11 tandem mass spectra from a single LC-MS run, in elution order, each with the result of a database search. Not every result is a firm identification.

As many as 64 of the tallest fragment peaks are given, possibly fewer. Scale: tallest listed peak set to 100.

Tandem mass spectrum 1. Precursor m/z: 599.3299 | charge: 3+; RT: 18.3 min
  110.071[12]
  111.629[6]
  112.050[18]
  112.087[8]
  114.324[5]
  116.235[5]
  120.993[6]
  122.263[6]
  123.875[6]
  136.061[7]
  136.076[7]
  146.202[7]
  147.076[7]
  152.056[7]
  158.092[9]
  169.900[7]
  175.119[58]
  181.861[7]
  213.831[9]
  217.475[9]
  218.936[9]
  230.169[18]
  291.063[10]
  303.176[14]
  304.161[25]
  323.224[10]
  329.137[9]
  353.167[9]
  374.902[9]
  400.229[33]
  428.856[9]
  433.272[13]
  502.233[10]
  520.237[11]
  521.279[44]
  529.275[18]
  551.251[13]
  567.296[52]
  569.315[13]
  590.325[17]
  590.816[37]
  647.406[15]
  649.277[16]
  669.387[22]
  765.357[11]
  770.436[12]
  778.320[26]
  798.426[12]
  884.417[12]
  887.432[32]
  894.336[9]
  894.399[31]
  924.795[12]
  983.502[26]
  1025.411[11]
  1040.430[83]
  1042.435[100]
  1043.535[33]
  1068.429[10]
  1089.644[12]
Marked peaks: no ion series assigned
Possible peptides: unknown

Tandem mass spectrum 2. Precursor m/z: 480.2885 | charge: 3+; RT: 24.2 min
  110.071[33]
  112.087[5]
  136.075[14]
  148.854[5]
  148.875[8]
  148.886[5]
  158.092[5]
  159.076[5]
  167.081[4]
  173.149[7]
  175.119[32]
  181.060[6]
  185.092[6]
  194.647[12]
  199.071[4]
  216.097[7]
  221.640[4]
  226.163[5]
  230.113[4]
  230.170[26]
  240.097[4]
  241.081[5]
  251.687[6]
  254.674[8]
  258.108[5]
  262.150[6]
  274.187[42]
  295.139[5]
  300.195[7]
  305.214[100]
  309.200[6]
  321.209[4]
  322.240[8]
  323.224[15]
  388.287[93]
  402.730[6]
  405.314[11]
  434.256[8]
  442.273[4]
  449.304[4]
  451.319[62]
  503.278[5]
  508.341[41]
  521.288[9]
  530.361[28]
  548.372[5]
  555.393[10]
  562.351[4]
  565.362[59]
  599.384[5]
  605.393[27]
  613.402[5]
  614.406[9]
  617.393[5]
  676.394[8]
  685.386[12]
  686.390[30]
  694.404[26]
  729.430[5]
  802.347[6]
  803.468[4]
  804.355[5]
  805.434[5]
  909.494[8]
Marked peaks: no ion series assigned
Possible peptides: no confident match

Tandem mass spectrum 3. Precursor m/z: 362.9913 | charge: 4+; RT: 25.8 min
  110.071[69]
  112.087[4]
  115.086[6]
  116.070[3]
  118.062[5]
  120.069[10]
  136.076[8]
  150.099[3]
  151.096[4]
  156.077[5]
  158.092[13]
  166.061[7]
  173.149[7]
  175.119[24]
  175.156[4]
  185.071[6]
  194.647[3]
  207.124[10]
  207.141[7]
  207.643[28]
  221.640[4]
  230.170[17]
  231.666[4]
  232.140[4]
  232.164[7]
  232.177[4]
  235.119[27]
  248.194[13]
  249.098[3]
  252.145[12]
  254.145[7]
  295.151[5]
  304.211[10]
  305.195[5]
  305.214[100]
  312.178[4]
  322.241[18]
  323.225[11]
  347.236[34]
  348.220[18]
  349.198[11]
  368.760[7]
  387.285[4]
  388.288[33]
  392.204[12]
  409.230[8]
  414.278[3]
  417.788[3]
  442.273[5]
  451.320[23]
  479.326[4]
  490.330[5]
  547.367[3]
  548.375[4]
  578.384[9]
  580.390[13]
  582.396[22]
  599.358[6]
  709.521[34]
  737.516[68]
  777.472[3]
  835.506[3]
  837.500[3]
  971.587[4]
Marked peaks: no ion series assigned
Possible peptides: none found

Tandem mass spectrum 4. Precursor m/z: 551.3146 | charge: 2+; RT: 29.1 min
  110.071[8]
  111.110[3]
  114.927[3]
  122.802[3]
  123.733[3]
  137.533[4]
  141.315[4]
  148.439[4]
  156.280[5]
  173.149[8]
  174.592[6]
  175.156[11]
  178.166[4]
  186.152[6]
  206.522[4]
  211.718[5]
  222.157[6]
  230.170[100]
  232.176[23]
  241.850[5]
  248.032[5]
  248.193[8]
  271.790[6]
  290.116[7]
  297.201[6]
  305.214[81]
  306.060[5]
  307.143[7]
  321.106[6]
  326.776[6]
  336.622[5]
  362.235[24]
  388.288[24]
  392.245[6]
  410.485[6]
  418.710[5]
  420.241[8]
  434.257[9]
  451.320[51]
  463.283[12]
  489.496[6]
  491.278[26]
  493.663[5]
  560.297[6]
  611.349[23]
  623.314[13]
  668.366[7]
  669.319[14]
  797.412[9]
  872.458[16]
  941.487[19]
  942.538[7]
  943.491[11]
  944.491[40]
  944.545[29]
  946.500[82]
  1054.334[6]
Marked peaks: no ion series assigned
Possible peptides: no peptide assigned

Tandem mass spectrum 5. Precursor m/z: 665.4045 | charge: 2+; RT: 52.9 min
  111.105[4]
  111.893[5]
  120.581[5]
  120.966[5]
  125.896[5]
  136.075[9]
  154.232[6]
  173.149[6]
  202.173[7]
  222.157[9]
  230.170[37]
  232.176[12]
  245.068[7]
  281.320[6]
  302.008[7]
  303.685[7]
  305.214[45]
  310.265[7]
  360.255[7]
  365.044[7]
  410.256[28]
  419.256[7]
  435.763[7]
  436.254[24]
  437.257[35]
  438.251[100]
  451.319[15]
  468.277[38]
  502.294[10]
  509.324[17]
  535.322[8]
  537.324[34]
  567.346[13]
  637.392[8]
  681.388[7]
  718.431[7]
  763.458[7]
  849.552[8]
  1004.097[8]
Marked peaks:
451.32	y1
763.46	y5
468.28	b1
567.35	b2
681.39	b4
136.08	Y immonium
305.21	tag ion
Possible peptides:
1. [+304.2071]-YVGGPTK[+304.2071] (low)

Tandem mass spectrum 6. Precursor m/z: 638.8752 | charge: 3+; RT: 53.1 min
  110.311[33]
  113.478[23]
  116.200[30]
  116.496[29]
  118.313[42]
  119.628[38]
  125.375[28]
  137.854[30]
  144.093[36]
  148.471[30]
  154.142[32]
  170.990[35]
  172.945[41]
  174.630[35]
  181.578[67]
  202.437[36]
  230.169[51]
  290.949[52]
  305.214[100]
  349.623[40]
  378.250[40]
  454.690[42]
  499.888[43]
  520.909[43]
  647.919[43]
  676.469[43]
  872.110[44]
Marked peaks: no ion series assigned
Possible peptides: no reliable match

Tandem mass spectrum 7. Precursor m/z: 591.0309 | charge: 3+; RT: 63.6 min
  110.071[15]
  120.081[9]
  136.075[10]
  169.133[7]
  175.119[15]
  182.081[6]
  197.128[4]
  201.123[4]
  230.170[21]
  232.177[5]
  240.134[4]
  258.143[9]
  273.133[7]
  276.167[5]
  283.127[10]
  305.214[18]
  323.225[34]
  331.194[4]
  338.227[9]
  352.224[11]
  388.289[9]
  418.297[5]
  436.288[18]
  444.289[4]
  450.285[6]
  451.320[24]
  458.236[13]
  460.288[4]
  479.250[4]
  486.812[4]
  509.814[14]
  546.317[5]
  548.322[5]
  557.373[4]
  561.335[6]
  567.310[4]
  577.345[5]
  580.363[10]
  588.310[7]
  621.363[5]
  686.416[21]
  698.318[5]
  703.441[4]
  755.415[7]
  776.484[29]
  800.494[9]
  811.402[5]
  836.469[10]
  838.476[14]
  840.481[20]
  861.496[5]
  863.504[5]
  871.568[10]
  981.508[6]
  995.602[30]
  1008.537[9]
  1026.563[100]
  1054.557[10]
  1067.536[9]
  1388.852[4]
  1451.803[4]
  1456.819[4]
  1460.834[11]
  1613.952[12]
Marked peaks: no ion series assigned
Possible peptides: no peptide assigned

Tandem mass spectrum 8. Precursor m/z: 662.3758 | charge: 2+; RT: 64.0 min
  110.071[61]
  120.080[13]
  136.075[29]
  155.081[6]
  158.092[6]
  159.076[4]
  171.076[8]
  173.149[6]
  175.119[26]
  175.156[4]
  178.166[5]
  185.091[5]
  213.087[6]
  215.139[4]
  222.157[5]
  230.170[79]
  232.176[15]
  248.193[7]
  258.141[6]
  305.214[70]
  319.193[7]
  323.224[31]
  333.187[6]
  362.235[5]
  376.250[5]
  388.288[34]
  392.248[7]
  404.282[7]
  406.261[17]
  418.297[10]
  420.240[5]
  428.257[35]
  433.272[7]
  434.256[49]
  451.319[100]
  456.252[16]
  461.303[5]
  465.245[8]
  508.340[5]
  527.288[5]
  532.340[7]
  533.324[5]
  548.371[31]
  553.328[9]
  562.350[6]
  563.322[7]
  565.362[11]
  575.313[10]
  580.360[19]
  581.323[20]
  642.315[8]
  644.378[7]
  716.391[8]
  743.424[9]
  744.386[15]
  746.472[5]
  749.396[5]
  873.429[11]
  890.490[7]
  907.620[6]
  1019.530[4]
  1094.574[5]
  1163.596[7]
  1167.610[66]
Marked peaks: no ion series assigned
Possible peptides: unknown

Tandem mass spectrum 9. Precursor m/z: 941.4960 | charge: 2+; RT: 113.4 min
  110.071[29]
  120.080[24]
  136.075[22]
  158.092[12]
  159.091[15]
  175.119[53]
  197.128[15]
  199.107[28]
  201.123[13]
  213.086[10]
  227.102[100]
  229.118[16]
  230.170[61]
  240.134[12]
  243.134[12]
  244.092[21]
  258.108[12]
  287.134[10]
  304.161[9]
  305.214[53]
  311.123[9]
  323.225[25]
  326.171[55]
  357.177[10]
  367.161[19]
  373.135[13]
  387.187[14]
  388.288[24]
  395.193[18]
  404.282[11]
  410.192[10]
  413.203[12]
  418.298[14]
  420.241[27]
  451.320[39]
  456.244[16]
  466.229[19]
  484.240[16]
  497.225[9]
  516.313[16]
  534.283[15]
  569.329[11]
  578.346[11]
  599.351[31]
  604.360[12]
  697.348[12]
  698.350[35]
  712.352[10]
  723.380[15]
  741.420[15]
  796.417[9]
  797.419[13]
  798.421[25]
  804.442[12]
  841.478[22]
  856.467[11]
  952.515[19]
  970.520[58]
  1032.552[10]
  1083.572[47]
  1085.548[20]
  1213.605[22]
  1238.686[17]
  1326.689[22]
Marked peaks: no ion series assigned
Possible peptides: unidentified

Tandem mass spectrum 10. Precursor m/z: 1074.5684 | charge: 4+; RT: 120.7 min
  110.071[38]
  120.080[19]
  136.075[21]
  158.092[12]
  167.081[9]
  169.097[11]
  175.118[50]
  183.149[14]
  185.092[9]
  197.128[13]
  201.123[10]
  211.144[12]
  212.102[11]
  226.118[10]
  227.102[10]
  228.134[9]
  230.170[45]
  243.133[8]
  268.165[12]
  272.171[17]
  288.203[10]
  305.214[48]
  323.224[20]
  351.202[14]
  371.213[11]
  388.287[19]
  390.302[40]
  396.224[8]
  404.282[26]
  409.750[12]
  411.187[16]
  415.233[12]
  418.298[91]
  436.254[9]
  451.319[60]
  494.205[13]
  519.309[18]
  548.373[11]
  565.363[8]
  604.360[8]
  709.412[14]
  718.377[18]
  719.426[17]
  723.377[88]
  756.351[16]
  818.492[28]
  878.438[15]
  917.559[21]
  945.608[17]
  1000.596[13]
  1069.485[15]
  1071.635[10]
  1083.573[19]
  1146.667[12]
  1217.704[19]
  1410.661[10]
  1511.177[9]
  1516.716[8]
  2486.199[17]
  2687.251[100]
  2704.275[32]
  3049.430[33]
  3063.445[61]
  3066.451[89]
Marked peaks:
175.12	y1
272.17	y2
756.35	y6
404.28	b1
719.43	b4
818.49	b5
917.56	b6
1146.67	b9
1217.70	b10
158.09	y1-NH3
1000.60	b7-H2O
1071.64	b8-H2O
305.21	tag ion
Possible peptides:
1. [+304.2071]-VSVEVVTAGAPALSLPPLPPTDPEIEEGEIVQPEEEPR (low)

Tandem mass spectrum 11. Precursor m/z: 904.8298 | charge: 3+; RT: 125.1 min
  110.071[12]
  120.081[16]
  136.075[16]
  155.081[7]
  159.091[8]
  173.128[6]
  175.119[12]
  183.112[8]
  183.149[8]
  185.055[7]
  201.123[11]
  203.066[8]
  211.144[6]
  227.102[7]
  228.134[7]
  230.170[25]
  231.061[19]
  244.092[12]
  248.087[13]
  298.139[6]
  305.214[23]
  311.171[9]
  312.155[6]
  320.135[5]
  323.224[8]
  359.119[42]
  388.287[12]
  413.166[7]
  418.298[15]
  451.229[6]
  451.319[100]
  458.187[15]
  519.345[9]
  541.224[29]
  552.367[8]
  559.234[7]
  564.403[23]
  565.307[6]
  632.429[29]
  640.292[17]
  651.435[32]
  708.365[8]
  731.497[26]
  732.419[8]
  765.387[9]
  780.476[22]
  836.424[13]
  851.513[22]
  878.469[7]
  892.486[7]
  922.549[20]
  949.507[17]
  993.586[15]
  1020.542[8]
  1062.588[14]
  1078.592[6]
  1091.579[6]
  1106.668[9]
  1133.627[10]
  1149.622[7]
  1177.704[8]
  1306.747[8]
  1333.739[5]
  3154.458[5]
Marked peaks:
451.32	y1
564.40	y2
651.44	y3
110.07	H immonium
136.08	Y immonium
305.21	tag ion
Possible peptides:
1. [+304.2071]-VGALEAAATGRYGQAM[+15.9949]HGSLK[+304.2071] (low)

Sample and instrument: Origin (species): Mus musculus. Sample details: material: chondrocytes; extract: total protein (unenriched); fraction: 01. Protease for the digest: trypsin. The mass spectrometer was Orbitrap Fusion Lumos.